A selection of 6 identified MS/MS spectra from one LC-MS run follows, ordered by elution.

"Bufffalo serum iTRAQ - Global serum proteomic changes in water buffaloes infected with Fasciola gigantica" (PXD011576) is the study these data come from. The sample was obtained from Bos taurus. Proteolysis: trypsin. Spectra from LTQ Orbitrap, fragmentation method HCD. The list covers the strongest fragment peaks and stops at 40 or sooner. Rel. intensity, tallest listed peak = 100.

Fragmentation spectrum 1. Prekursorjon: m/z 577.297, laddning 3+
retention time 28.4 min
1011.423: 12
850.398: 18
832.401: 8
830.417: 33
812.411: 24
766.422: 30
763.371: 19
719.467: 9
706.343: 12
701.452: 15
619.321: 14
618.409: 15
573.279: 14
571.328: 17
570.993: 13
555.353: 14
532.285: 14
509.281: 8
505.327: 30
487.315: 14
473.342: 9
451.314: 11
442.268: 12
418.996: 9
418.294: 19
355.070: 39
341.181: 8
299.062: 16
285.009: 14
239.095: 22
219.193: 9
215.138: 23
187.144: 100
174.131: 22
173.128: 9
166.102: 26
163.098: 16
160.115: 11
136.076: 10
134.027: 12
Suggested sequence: [+304.2054]-ISITC[+58.0055]SGSSSNVGR - high, 90%
Peak identities:
ion	m/z
b1	418.294
b2-H2O	487.315
b2	505.327
y5	532.285
b3	618.409
y6	619.321
b4-H2O	701.452
y7	706.343
b4	719.467
y8	763.371
y9-H2O	832.401
y9	850.398
y10	1011.423

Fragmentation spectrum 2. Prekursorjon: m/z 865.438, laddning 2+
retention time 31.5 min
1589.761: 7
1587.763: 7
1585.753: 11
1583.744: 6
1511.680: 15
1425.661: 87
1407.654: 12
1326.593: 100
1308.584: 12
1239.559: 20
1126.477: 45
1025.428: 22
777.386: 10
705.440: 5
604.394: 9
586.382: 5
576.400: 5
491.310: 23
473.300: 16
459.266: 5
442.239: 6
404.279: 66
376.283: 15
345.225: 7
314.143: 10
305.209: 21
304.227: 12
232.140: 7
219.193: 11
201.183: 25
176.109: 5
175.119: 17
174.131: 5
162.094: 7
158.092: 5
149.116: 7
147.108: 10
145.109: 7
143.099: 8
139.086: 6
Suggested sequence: [+304.2054]-VSITC[+58.0055]SGSSSNIGR - high, 90%
Peak identities:
ion	m/z
y1-NH3	158.092
y1	175.119
y2	232.140
tag ion	305.209
y3	345.225
a1	376.283
b1	404.279
y4-NH3	442.239
y4	459.266
b2-H2O	473.300
b2	491.310
a3	576.400
b3-H2O	586.382
b3	604.394
b4	705.440
y8	777.386
y10	1025.428
y11	1126.477
y12	1239.559
y13-H2O	1308.584
y13	1326.593

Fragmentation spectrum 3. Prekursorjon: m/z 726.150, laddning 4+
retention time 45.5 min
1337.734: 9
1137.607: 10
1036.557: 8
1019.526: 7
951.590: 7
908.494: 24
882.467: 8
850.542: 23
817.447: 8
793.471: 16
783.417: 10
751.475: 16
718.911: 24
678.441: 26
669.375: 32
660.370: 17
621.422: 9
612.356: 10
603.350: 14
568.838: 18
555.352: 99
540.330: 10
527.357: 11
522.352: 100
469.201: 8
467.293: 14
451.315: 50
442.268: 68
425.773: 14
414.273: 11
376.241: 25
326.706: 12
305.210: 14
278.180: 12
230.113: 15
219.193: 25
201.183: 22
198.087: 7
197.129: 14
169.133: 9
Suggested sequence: (+304.21)-HIPVVTQGSNVQSLTQDDGVAK(+304.21) - very high, 99%
Peak identities:
ion	m/z
int PV-CO	169.133
int PV	197.129
int TQ	230.113
b2 2+	278.180
tag ion	305.210
b3 2+	326.706
b4 2+	376.241
a1	414.273
b5 2+	425.773
b1	442.268
y1	451.315
b6-H2O 2+	467.293
y2	522.352
a2	527.357
b7 2+	540.330
b2	555.352
b8 2+	568.838
b9-H2O 2+	603.350
b9 2+	612.356
y3	621.422
b10-H2O 2+	660.370
b10 2+	669.375
y4	678.441
b11 2+	718.911
b4	751.475
y5	793.471
b13-H2O 2+	817.447
b5	850.542
y6	908.494
b6	951.590
y7-NH3	1019.526
y7	1036.557
y8	1137.607
b10	1337.734

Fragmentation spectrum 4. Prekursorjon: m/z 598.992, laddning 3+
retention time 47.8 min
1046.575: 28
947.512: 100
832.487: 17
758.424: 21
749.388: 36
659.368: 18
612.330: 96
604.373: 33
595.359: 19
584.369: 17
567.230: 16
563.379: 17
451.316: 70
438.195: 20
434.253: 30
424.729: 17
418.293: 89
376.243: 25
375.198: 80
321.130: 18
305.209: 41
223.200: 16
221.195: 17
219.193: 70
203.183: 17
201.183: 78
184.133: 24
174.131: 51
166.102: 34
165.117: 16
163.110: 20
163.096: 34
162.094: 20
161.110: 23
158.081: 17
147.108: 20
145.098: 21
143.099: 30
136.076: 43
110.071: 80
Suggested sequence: [+304.2054]-IWLDDVHC[+58.0055]K[+304.2054] - high, 90%
Peak identities:
ion	m/z
imm. H	110.071
tag ion	305.209
y3 2+	375.198
b1	418.293
y4 2+	424.729
y1	451.316
b2	604.373
y2	612.330
y3	749.388
b4	832.487
b5	947.512
b6	1046.575

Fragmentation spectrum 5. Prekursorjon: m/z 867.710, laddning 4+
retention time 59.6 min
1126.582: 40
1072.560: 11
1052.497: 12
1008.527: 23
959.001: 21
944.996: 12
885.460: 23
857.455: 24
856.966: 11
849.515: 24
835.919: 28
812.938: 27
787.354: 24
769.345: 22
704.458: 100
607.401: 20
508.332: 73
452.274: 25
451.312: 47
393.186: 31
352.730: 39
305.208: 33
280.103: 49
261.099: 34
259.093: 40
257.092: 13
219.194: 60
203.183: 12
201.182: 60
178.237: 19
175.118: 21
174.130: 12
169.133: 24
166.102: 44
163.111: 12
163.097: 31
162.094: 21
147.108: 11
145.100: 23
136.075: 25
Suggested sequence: [+304.2054]-FC[+58.0055]SSPPALK[+304.2054]DGFVQDEGATFPVGK[+304.2054] - high, 90%
Peak identities:
ion	m/z
tag ion	305.208
y4 2+	352.730
y1	451.312
b1	452.274
y2	508.332
y3	607.401
y4	704.458
b4-H2O	769.345
b4	787.354
b10 2+	856.966
b11 2+	885.460
b12 2+	959.001
b13 2+	1008.527
b7	1052.497
b14 2+	1072.560

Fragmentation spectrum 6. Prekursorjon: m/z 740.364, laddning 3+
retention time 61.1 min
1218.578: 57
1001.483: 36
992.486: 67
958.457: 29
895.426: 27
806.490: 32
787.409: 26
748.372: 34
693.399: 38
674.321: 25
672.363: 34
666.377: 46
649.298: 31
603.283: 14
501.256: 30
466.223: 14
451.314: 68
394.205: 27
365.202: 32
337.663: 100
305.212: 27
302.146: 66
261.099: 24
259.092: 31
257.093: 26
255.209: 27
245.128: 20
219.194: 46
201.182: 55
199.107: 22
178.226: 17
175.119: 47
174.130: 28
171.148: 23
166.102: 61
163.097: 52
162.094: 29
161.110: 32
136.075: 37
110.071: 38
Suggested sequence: [+304.2054]-C[+58.0055]HALVDPEPFVALC[+58.0055]ER - high, 90%
Peak identities:
ion	m/z
imm. H	110.071
y1	175.119
int PF	245.128
b2 2+	302.146
tag ion	305.212
b3 2+	337.663
b4 2+	394.205
b1	466.223
b6 2+	501.256
b2	603.283
y5	649.298
b3	674.321
y6	748.372
b4	787.409
y7	895.426
b14 2+	958.457
y8	992.486
y10	1218.578